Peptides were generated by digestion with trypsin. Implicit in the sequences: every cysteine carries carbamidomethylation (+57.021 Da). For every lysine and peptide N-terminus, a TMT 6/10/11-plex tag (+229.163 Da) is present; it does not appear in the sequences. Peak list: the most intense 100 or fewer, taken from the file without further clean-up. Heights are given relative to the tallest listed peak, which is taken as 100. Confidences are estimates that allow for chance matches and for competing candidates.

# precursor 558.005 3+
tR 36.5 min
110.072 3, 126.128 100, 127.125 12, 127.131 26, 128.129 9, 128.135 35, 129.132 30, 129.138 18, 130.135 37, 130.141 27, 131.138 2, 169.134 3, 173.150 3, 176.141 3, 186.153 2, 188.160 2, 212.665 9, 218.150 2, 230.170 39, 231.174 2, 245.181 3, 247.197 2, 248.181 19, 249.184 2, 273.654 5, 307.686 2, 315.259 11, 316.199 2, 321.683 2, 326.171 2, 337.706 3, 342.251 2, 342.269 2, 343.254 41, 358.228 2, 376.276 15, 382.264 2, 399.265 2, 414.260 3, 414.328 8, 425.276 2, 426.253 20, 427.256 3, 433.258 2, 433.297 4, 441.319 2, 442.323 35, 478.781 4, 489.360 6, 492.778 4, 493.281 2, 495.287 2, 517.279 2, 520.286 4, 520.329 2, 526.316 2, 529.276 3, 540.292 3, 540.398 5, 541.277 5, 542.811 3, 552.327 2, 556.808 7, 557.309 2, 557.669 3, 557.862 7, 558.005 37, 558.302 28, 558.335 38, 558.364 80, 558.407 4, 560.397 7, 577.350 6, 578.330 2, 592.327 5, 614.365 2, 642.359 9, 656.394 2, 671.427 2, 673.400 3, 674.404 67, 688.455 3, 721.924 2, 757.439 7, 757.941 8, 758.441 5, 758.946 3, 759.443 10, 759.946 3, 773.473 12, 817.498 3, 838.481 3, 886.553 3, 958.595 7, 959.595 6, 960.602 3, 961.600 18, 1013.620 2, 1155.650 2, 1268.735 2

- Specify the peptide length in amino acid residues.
  Peptide length = 10 residues.

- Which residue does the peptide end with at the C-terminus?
  Residue: lysine (K).

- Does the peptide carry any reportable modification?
  No, there is none to report.

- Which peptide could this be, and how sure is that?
  CRIPVEQAIK, 99%

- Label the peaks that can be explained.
  126.128 (reporter ion), 127.125 (reporter ion), 127.131 (reporter ion), 128.129 (reporter ion), 128.135 (reporter ion), 129.132 (reporter ion), 129.138 (reporter ion), 130.135 (reporter ion), 130.141 (reporter ion), 131.138 (reporter ion), 230.170 (whole tag), 231.174 (whole tag isotope), 245.181 (y2++), 273.654 (b2++), 321.683 (b3-NH3++), 376.276 (y1), 489.360 (y2), 492.778 (b6++), 493.281 (b6++ isotope), 529.276 (b2-NH3), 552.327 (precursor-NH3+++), 558.005 (precursor+++), 558.335 (precursor+++ isotope), 560.397 (y3), 592.327 (b8++), 642.359 (b3-NH3), 671.427 (y4-NH3), 688.455 (y4), 817.498 (y5), 838.481 (b5-NH3), 1013.620 (y7)
Probable second peptide in the scan: LVPGSGK/2 at m/z 558.36, with 433.297 (y2), 442.323 (b2), 520.329 (y3), 577.350 (y4), 674.404 (y5), 773.473 (y6)